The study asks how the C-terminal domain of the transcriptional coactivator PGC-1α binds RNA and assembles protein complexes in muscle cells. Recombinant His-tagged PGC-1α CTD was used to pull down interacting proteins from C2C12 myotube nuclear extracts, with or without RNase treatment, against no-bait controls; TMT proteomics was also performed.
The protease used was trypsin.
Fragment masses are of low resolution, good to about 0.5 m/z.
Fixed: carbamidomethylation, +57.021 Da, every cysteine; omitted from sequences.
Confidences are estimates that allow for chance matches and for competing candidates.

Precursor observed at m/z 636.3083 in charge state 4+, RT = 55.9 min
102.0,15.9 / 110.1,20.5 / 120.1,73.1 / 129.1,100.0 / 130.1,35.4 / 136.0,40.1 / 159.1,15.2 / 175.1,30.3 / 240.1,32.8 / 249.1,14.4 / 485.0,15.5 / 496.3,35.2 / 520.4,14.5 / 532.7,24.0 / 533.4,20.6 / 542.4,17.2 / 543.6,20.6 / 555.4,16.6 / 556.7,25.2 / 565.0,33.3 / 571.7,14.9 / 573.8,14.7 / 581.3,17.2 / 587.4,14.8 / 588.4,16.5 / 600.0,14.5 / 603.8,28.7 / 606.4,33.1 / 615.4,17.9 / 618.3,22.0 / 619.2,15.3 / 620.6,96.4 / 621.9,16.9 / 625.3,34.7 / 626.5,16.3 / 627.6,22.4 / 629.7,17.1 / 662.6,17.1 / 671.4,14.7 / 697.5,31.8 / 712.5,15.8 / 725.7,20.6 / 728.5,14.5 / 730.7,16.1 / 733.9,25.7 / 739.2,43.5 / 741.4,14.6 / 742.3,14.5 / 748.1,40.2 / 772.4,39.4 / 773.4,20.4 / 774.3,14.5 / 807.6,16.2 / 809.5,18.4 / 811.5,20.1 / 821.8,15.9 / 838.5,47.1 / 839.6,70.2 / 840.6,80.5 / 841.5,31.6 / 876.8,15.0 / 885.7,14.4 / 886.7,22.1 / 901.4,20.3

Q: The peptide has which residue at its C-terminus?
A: R, that is, arginine.

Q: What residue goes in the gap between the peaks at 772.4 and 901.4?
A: A residue mass of 129.0, that of glutamate (E), matches the observed gap of 129.0.

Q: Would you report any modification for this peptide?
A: No.

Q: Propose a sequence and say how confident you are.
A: EREQPPRFAQPGTFEFEYASR
ID confidence: 99%

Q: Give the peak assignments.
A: 102.0 (a1), 120.1 (F immonium), 136.0 (Y immonium), 175.1 (y1), 496.3 (y4), 603.8 (y10^2+), 620.6 (b10^2+), 625.3 (y5), 626.5 (y5 M+1), 697.5 (b12^2+), 748.1 (b13^2+), 772.4 (y6), 773.4 (y6 M+1), 821.8 (b14^2+), 901.4 (y7)

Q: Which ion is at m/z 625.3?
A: Peak at m/z 625.3, assigned y5: the last 5 residues (EYASR), charge 1+.

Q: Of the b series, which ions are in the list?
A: b10, b12, b13 and b14.